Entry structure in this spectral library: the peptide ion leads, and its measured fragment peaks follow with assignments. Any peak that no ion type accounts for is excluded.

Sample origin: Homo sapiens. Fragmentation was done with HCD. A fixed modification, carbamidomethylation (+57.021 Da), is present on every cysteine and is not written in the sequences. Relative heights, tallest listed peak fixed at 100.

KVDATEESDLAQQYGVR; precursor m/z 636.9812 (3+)
(136.075, 24) = imm. Y,
(158.093, 10) = y1-NH3,
(175.119, 42) = y1,
(200.103, 9) = int. AQ,
(203.066, 7) = int. SD,
(274.188, 9) = y2,
(286.139, 28) = int. VDA,
(314.182, 7) = y3-NH3,
(328.162, 7) = int. AQQ,
(331.209, 44) = y3,
(343.198, 12) = b3,
(414.237, 8) = b4,
(477.247, 17) = y4-NH3,
(494.272, 62) = y4,
(497.270, 13) = b5-H2O,
(515.284, 12) = b5,
(605.306, 19) = y5-NH3,
(622.332, 73) = y5,
(626.312, 9) = b6-H2O,
(644.325, 29) = b6,
(733.365, 38) = y6-NH3,
(750.391, 96) = y6,
(773.371, 19) = b7,
(804.400, 15) = y7-NH3,
(821.428, 84) = y7,
(934.518, 13) = y8,
(957.419, 16) = b9-H2O,
(975.426, 100) = b9,
(1088.508, 13) = b10
P(correct): 0.99

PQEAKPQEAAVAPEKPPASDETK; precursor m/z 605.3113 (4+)
(198.124, 8) = a2,
(199.108, 7) = int. PE-CO,
(226.119, 27) = b2,
(227.102, 25) = int. PE,
(248.161, 20) = y2,
(298.139, 8) = int. APE,
(337.187, 8) = int. PEK-H2O,
(355.160, 18) = b3,
(355.198, 35) = int. PEK,
(359.193, 4) = y3-H2O,
(371.154, 3) = int. PASD,
(374.181, 13) = y7++,
(381.692, 3) = b7-NH3++,
(422.706, 88) = y8++,
(426.194, 15) = b4,
(468.211, 10) = int. PPASD,
(481.737, 3) = b9-NH3++,
(486.753, 4) = y9++,
(490.246, 15) = b9++,
(497.236, 9) = int. PQEAA,
(517.254, 10) = b10-NH3++,
(525.765, 31) = b10++,
(554.295, 13) = b5,
(557.964, 3) = b16+++,
(566.790, 4) = b11-NH3++,
(575.301, 10) = b11++,
(579.265, 10) = y5,
(596.304, 11) = int. PQEAAV,
(597.256, 12) = int. PPASDE,
(599.798, 15) = y11++,
(610.816, 4) = b12++,
(635.319, 7) = y12++,
(650.300, 11) = y6,
(731.705, 3) = y21+++,
(747.353, 59) = y7,
(779.395, 3) = b7,
(826.389, 12) = y8-H2O,
(844.405, 100) = y8,
(908.453, 8) = b8,
(972.497, 4) = y9,
(979.491, 3) = b9,
(1050.516, 11) = b10,
(1149.595, 10) = b11,
(1198.595, 6) = y11,
(1199.599, 8) = y11 isotope,
(1220.630, 23) = b12
P(correct): 0.99

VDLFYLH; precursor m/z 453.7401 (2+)
(110.072, 22) = imm. H,
(120.081, 12) = imm. F,
(136.076, 8) = imm. Y,
(156.077, 100) = y1,
(187.108, 29) = a2,
(201.124, 8) = int. DL-CO,
(215.103, 30) = b2,
(229.119, 10) = int. DL,
(233.166, 10) = int. LF-CO,
(251.151, 7) = y2-H2O,
(261.161, 19) = int. LF,
(269.162, 43) = y2,
(283.145, 7) = int. FY-CO,
(311.140, 9) = int. FY,
(328.189, 4) = b3,
(376.188, 27) = int. DLF,
(414.215, 2) = y3-H2O,
(424.224, 18) = int. LFY,
(432.226, 26) = y3,
(537.311, 2) = int. LFYL,
(539.252, 10) = int. DLFY,
(561.288, 1) = y4-H2O,
(579.294, 26) = y4,
(692.378, 17) = y5,
(789.393, 3) = y6-H2O,
(807.405, 18) = y6
P(correct): 0.99